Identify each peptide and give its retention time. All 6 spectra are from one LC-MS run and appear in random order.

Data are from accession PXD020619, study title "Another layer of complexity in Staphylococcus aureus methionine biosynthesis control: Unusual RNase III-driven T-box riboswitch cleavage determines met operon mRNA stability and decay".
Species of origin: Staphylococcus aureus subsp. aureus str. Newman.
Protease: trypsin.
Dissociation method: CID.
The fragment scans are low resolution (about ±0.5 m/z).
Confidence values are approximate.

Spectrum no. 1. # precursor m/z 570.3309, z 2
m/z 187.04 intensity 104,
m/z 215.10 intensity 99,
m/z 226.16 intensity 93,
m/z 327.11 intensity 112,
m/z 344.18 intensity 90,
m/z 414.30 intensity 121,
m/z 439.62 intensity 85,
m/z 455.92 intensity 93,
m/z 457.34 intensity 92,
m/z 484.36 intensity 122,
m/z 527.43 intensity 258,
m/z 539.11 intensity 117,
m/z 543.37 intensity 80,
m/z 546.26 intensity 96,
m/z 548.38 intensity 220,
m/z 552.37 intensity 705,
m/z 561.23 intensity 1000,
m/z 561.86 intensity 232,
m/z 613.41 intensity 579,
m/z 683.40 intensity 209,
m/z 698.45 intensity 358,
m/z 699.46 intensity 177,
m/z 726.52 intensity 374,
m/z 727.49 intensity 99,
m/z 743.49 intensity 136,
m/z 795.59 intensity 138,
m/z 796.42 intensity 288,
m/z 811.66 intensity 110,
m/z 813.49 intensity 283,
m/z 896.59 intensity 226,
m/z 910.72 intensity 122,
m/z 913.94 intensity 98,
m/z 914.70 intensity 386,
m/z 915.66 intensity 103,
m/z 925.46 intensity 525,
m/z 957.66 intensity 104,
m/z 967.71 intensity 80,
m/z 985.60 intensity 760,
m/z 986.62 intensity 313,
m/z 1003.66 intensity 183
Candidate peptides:
1) R[Label:13C(6)15N(4)]LGFELSTAK[Label:13C(6)15N(2)]: 0.99
Assignments:
y2	226.16
y4	414.30
b4	484.36
y5	527.43
precursor-H2O²⁺	561.23
b5	613.41
b6	726.52
b6+i	727.49
b7-H2O	795.59
b7-NH3	796.42
b7	813.49
b8-H2O	896.59
b8	914.70
b8+i	915.66
b9	985.60
b9+i	986.62
Elution time: 54.9 minutes

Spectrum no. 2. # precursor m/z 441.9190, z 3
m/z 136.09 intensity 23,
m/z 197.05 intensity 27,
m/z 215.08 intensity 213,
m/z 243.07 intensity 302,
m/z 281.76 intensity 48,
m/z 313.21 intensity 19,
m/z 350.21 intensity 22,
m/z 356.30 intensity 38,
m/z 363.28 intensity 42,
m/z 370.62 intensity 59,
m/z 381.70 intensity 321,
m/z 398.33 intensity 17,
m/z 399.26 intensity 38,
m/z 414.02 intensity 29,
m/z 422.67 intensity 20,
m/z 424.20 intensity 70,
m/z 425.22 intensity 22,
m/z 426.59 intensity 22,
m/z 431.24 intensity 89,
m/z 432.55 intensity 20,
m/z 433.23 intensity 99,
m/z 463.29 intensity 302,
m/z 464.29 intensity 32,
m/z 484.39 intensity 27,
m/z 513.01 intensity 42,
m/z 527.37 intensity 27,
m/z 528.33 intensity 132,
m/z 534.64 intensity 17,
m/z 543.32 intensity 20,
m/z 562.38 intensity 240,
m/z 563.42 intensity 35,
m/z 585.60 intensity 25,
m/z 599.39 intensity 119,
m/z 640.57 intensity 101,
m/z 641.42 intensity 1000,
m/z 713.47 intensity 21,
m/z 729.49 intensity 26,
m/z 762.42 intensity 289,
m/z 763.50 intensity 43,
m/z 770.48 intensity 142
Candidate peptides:
1) HVLIVYDDLTK[Label:13C(6)15N(2)]: 0.99
Assignments:
Y immonium	136.09
y4²⁺	243.07
b5²⁺	281.76
b3	350.21
b6²⁺	363.28
y6²⁺	381.70
y7²⁺	431.24
b4	463.29
b4+i	464.29
y4	484.39
b5	562.38
b5+i	563.42
y5	599.39
y6	762.42
y6+i	763.50
Elution time: 80.8 minutes

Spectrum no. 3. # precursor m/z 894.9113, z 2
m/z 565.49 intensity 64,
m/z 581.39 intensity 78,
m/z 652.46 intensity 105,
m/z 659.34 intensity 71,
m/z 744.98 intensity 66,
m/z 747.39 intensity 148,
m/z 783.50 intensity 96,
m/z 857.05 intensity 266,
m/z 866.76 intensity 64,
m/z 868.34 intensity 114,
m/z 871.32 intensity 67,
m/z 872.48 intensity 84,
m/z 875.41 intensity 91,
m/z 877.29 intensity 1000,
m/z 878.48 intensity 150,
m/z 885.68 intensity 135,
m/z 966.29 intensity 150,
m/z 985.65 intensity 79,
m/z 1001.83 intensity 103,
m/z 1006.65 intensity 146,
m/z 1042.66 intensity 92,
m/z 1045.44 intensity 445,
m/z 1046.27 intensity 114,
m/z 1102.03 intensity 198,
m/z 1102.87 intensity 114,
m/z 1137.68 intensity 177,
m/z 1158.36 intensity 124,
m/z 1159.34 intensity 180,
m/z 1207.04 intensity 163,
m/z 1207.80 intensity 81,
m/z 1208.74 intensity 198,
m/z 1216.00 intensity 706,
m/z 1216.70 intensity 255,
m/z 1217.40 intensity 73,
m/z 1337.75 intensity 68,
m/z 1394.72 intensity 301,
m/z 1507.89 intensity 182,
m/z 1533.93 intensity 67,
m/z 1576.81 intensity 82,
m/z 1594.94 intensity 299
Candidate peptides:
1) GHSLGEAMQMSQEFTK[Label:13C(6)15N(2)]: 0.99
Assignments:
b11²⁺	565.49
b6	581.39
b7	652.46
y6	747.39
b8	783.50
y15²⁺	866.76
y8	1006.65
b10	1042.66
y9	1137.68
y10	1208.74
y11	1337.75
y12	1394.72
y13	1507.89
b14	1533.93
y14-H2O	1576.81
y14	1594.94
Elution time: 80.8 minutes

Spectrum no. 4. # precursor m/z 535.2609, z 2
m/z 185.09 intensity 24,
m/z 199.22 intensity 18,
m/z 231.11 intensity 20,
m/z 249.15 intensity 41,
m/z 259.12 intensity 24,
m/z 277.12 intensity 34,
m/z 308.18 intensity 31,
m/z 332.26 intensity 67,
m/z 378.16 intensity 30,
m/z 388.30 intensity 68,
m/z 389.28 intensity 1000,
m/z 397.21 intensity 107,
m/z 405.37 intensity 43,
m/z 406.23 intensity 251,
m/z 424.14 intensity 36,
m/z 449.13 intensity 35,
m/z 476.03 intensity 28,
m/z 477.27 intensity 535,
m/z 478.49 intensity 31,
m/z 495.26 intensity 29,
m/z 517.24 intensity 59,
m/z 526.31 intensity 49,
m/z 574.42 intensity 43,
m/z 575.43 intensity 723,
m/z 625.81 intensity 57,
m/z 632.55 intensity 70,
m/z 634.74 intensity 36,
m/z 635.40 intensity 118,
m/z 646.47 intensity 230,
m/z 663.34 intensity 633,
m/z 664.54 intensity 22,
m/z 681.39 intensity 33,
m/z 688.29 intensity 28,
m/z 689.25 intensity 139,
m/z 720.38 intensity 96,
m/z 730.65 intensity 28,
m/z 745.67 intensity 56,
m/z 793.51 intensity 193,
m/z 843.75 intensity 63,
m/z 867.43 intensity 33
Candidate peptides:
1) EFFAWGFR[Label:13C(6)15N(4)]: 0.99
Assignments:
y1	185.09
a2	249.15
b2-H2O	259.12
b2	277.12
y2	332.26
y3	389.28
y6²⁺	397.21
b3-H2O	406.23
b3	424.14
b4-H2O	477.27
b4	495.26
precursor-H2O²⁺	526.31
y4	575.43
y5	646.47
b5-H2O	663.34
b5	681.39
b6-H2O	720.38
y6	793.51
b7-H2O	867.43
Elution time: 119.3 minutes

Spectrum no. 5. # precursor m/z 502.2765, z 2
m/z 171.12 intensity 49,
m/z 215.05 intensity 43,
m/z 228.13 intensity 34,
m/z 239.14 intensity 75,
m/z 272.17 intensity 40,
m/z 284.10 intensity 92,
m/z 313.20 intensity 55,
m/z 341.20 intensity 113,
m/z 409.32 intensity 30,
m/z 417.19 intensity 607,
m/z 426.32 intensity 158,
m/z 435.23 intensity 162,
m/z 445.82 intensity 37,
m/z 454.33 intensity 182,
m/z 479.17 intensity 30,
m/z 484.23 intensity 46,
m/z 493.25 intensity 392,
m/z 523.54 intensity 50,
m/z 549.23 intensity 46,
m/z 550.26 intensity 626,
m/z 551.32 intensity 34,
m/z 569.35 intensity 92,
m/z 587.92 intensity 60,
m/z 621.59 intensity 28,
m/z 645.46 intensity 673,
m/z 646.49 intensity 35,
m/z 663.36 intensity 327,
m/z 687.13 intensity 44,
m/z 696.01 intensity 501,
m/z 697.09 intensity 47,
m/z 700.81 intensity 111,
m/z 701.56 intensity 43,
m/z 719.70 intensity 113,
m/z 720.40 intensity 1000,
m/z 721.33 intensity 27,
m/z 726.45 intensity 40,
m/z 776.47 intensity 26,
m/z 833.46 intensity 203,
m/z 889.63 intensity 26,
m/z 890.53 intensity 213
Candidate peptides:
1) LGLGLDYSR[Label:13C(6)15N(4)]: 0.99
Assignments:
b2	171.12
y2	272.17
b3	284.10
a4	313.20
b4	341.20
y7²⁺ or y3-H2O	417.19
a5	426.32
y3	435.23
y8²⁺	445.82
b5	454.33
precursor-H2O²⁺	493.25
y4	550.26
b6	569.35
y5	663.36
y6	720.40
y6+i	721.33
y7	833.46
y8	890.53
Elution time: 78.9 minutes

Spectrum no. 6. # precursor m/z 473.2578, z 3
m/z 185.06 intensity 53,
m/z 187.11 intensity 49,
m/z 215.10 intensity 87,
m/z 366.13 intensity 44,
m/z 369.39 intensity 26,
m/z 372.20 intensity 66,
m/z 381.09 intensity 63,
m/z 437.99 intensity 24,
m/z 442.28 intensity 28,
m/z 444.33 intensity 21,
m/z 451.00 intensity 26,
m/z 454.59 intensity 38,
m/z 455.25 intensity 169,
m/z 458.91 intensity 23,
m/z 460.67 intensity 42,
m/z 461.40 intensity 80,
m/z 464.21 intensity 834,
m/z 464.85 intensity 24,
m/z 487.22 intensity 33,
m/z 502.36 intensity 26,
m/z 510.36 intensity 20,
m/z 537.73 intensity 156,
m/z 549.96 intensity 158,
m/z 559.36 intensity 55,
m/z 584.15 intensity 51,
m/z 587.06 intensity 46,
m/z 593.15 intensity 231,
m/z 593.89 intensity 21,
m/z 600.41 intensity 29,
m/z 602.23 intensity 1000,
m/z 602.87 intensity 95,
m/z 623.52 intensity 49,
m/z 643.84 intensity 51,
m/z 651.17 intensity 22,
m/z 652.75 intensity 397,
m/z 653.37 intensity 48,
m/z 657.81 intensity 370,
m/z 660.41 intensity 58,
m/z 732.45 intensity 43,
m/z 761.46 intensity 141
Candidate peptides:
1) LTETLEMPK[Label:13C(6)15N(2)]PDK[Label:13C(6)15N(2)]: 0.98
Assignments:
a2	187.11
b2	215.10
y9²⁺	537.73
y5	600.41
y10²⁺	602.23
y11²⁺	652.75
Elution time: 58.8 minutes